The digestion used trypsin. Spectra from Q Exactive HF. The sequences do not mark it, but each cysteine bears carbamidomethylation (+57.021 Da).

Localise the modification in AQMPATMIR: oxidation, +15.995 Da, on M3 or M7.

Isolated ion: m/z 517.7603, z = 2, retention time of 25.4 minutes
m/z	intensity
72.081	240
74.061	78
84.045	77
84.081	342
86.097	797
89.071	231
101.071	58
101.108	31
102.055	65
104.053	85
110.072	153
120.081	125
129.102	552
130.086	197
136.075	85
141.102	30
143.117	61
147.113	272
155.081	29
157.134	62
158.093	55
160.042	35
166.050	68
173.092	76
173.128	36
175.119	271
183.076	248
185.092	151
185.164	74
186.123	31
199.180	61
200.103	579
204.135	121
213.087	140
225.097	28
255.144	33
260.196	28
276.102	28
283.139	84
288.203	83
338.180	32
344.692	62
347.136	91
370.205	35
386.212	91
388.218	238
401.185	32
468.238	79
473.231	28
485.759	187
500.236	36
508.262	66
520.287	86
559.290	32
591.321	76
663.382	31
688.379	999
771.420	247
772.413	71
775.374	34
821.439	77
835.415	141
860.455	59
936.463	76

ion(s): b3 at 347.136, y4 at 520.287 and y6 at 688.379 | fits: M3 | does not fit: M7. Site: M3. Peptide: AQM(ox)PATMIR.

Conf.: very strong, 99%
Fragment assignments: 688.379 = y6, 86.097 = imm L/I, 200.103 = b2, 175.119 = y1, 183.076 = b2-NH3, 771.420 = y7-CH4SO, 485.759 = p-CH4SO 2+, 835.415 = y7, 347.136 = b3, 520.287 = y4, 104.053 = imm M, 283.139 = b3-CH4SO, 288.203 = y2, 74.061 = imm T, 84.045 = imm Q-NH3, 173.092 = AT internal, 591.321 = y5, 344.692 = y6 2+, 101.071 = imm Q, 158.093 = y1-NH3, 401.185 = PATM internal, 155.081 = AT-H2O internal, 276.102 = QM(ox) internal, 473.231 = y8-H2O 2+